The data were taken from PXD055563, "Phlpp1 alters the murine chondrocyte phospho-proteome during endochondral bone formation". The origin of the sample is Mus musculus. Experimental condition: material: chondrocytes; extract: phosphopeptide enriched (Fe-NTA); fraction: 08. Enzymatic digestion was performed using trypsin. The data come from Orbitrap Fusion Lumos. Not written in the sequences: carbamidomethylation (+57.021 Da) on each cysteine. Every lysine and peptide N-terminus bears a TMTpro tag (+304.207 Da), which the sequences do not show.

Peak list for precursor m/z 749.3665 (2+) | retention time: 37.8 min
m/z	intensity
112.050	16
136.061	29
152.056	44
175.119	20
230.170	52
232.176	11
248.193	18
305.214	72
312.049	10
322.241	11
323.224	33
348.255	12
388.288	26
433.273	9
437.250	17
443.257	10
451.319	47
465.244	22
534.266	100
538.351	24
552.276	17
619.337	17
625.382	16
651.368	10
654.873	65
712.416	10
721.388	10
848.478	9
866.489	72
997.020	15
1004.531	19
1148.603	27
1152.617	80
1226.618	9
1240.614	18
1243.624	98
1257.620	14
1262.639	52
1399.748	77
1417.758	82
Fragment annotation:
tag ion 305.214
a1 437.250
y1 451.319
b1 465.244
b2-H3PO4 534.266
y2 538.351
y3 625.382
y4 712.416
y6-H2O 848.478
y6 866.489
Proposed peptides:
  CS(+79.97)PGSSSK	99%
Modifications: phosphorylation on S2
Elemental formula: C46[13C]14H103N12[15N]4O23PS
Monoisotopic mass: 1496.7191 Da
Intensity explained: 30%
Bonds covered: 6 of 7
Protein match: Zinc finger protein 280C (Znf280c, Q6P3Y5)
Position in protein: 75-82
Measured neutral mass: 1496.718 Da